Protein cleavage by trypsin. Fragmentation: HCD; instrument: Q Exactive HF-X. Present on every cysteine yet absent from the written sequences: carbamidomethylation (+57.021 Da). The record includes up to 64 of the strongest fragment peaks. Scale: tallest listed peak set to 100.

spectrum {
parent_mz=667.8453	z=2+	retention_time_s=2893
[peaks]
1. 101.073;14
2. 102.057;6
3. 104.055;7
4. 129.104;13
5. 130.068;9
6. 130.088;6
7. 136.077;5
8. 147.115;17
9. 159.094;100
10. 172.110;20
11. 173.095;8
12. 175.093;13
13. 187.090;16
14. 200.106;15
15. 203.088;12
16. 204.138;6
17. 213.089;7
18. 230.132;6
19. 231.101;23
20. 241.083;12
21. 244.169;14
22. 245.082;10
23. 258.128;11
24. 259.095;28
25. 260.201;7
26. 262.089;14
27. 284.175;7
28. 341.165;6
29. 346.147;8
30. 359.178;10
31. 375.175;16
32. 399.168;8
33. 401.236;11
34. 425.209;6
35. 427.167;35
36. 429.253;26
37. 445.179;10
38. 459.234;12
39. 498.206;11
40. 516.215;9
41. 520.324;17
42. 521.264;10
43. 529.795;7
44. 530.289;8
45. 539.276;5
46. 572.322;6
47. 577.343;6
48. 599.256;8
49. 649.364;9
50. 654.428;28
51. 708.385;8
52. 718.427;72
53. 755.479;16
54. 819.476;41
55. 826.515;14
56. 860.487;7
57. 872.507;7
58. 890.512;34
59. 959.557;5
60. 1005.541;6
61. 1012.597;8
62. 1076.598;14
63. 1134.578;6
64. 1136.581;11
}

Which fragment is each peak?
y1+ +K 147.115, y2+ +I 260.201, y4+ +M[+15.9949]I 520.324, y6+ +PT 718.427, y7+ +T 819.476, y8+ +A 890.512, y9+ +W 1076.598, b2+ +EE 259.095, b3+ +W 445.179, b4+ +A 516.215, y1-H2O+ 129.104, y1-NH3+ 130.088, y6-CH4SO+ 654.428, y7-CH4SO+ 755.479, y7-H2O++ 401.236, y8-CH4SO+ 826.515, y8-H2O+ 872.507, y9-CH4SO+ 1012.597, y9-H2O++ 529.795, y9-NH3++ 530.289, b2-H2O+ 241.083, b3-H2O+ 427.167, b4-H2O+ 498.206, b5-H2O+ 599.256, a1+ 102.057, a2+ 231.101, int AT 173.095, int WA-CO 230.132, int WA 258.128, int WAT-H2O 341.165, int PTM[+15.9949] 346.147, int WAT 359.178, int PTM[+15.9949]I 459.234, int PTM[+15.9949]II 572.322, imm. M 104.055, imm. W 159.094

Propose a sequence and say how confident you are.
EEWATPTM[+15.9949]IIK (0.99)

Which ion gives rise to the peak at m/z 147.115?
m/z 147.115 = y1+; the last residue (K), charge 1+.

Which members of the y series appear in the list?
y1, y2, y4, y6, y7, y8 and y9.

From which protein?
D-alanyl carrier protein (dltC, A0A1D2LEP9, Brochothrix thermosphacta), residues 62 to 72.

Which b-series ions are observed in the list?
b2, b3 and b4.